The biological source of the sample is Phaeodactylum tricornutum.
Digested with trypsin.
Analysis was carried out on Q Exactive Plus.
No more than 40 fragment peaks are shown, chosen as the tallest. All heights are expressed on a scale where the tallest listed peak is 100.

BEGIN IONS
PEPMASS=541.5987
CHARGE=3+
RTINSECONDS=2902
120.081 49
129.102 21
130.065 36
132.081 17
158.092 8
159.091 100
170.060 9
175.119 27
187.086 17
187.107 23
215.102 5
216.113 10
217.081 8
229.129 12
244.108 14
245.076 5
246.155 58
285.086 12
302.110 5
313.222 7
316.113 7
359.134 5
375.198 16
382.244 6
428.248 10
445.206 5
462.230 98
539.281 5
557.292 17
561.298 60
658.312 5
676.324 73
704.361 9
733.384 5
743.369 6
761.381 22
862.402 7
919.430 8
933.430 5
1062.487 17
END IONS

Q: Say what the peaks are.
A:
* 175.12 = y1 +R
* 246.16 = y2 +A
* 375.20 = y3 +E
* 462.23 = y4 +S
* 561.30 = y5 +V
* 676.32 = y6 +D
* 862.40 = y7 +W
* 919.43 = y8 +G
* 313.22 = b3 +KLA
* 428.25 = b4 +D
* 557.29 = b5 +E
* 704.36 = b6 +F
* 761.38 = b7 +G
* 1062.49 = b9 +WD
* 158.09 = y1-NH3
* 229.13 = y2-NH3
* 445.21 = y4-NH3
* 658.31 = y6-H2O
* 539.28 = b5-H2O
* 743.37 = b7-H2O
* 733.38 = a7
* 187.11 = int(VS)
* 215.10 = int(DV)
* 216.11 = int(GW-CO)
* 217.08 = int(SE)
* 244.11 = int(GW)
* 245.08 = int(DE)
* 316.11 = int(ADE)
* 359.13 = int(GWD)
* 120.08 = imm F
* 159.09 = imm W

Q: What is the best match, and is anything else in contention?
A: KLADEFGWDVSEAR
ID confidence: 0.99

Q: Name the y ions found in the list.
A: y1, y2, y3, y4, y5, y6, y7 and y8.

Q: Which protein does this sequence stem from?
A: Tr-type G domain-containing protein (PTTT1_LOCUS10886, A0A8J9X1A3), residues 525 to 538.

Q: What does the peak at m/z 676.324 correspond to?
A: mz=676.324; ion=y6; description=the last 6 residues (DVSEAR), charge 1+

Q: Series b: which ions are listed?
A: b3, b4, b5, b6, b7 and b9.